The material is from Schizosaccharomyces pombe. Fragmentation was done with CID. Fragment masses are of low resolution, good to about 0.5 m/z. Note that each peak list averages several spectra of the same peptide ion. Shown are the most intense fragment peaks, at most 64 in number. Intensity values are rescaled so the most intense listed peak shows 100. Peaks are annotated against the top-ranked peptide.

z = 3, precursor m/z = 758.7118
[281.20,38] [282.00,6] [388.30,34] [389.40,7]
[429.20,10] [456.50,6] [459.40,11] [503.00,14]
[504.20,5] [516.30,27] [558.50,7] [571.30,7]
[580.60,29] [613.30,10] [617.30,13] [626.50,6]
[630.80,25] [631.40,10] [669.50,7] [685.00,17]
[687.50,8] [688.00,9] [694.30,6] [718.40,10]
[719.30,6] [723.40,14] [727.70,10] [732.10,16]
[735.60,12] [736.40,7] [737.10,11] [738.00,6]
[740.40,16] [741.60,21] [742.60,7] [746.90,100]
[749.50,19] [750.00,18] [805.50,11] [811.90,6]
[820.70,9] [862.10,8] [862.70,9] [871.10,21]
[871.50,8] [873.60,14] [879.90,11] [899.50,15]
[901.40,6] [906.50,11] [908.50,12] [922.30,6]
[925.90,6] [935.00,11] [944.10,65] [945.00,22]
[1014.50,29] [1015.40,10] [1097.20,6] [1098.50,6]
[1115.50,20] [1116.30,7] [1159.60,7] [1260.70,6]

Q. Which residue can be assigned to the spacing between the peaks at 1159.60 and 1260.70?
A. The difference is 101.10, which corresponds to threonine (T), residue mass 101.05.

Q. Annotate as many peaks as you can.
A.
388.30 → y4
459.40 → y5 +A
516.30 → y6 +G
617.30 → y7 +T
718.40 → y8 +T
805.50 → y9 +S
906.50 → y10 +T
1159.60 → y13 +PGV
580.60 → y13(2+)
1260.70 → y14 +T
630.80 → y14(2+)
687.50 → y15(2+) +I
737.10 → y16(2+) +V
901.40 → b11
1014.50 → b12 +I
1115.50 → b13 +T
558.50 → b13(2+)
685.00 → b16(2+) +PGV
735.60 → b17(2+) +T
879.90 → b20(2+) +STT
908.50 → b21(2+) +G
944.10 → b22(2+) +A
571.30 → y13-18(2+)
613.30 → b8-18
1098.50 → b13-17
626.50 → b15-18(2+)
871.10 → b20-18(2+)
899.50 → b21-18(2+)
935.00 → b22-18(2+)
389.40 → y4 isotope
719.30 → y8 isotope
1015.40 → b12 isotope
1116.30 → b13 isotope

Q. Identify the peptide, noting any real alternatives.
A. ASSGEAGAGNVITPGVTSTTGAPSGK - 99%